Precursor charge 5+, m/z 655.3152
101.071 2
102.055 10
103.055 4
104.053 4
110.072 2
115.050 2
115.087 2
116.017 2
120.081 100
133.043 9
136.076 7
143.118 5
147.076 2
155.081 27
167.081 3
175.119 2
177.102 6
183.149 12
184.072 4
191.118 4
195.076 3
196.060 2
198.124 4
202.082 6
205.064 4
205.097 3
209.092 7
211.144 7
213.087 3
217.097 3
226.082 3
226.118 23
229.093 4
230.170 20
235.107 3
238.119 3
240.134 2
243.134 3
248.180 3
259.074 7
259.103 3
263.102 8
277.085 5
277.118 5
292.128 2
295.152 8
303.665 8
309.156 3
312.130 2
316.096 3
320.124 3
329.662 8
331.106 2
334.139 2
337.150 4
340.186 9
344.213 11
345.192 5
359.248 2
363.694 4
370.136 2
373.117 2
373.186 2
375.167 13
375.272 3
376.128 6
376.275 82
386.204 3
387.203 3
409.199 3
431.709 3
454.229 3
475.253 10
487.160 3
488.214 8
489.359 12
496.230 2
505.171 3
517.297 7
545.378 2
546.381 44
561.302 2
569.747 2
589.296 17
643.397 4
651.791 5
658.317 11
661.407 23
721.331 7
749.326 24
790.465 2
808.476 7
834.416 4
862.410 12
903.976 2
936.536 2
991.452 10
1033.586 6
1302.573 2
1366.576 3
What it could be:
#1 [TMT6plex]-NMNC[Carbamidomethyl]IEM[Oxidation]GGNPLENSGFEPGAFDGLK[TMT6plex] | 0.99
Modified residues: a TMT 6/10/11-plex tag on the N-terminus, carbamidomethylation on C4, oxidation on M7 and a TMT 6/10/11-plex tag on K26
Calculated mass: 3271.5354 Da
Intensity explained: 77%
Cleavages seen: 14 of 25
From protein: Biglycan (BGN, P21810)
Order not fixed by the main ion series: M7-N10, P11-E18, G20-A21
Assignments:
| m/z | ion |
|---|---|
| 102.055 | imm(E) |
| 104.053 | imm(M) |
| 115.050 | internal GG |
| 120.081 | imm(F) |
| 133.043 | imm(C(cam)) |
| 155.081 | internal PG |
| 177.102 | internal GF-CO |
| 183.149 | internal PL-CO |
| 184.072 | internal NS-H2O |
| 202.082 | internal NS |
| 205.064 | internal M[Oxidation]G |
| 205.097 | internal GF |
| 211.144 | internal PL |
| 226.118 | internal PGA |
| 229.093 | internal GGN |
| 230.170 | whole tag |
| 235.107 | internal FD-CO |
| 243.134 | internal IE |
| 259.074 | internal EM[Oxidation]-H2O |
| 259.103 | internal NSG |
| 263.102 | internal FD |
| 277.085 | internal EM[Oxidation] |
| 277.118 | internal FE |
| 292.128 | internal SGF |
| 320.124 | internal FDG |
| 334.139 | internal GFE |
| 340.186 | internal PLE |
| 344.213 | b1 |
| 359.248 | y1-NH3 |
| 373.186 | internal PGAF |
| 376.128 | internal M[Oxidation]GGN |
| 376.275 | y1 |
| 454.229 | internal NPLE |
| 475.253 | b2 |
| 488.214 | internal PGAFD |
| 489.359 | y2 |
| 517.297 | y8++ |
| 546.381 | y3 |
| 561.302 | a3 |
| 589.296 | b3 |
| 643.397 | y4-H2O |
| 661.407 | y4 |
| 721.331 | a4 |
| 749.326 | b4 |
| 790.465 | y5-H2O |
| 808.476 | y5 |
| 834.416 | a5 |
| 862.410 | b5 |
| 936.536 | y7 |
| 991.452 | b6 |
| 1033.586 | y8 |
| 1302.573 | b10-CH4SO |
| 1366.576 | b10 |

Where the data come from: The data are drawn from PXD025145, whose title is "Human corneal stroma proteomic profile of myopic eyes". The sample originates from Homo sapiens. Recorded for this sample: run type: fraction series; material: corneal stroma tissue (surgical lenticule); clinical group: myopia; tmt channels: low myopia (3 pools) and high myopia (3 pools); fraction: fraction 8. The digesting enzyme was trypsin. Tandem mass spectra were obtained on Q Exactive by means of HCD fragmentation.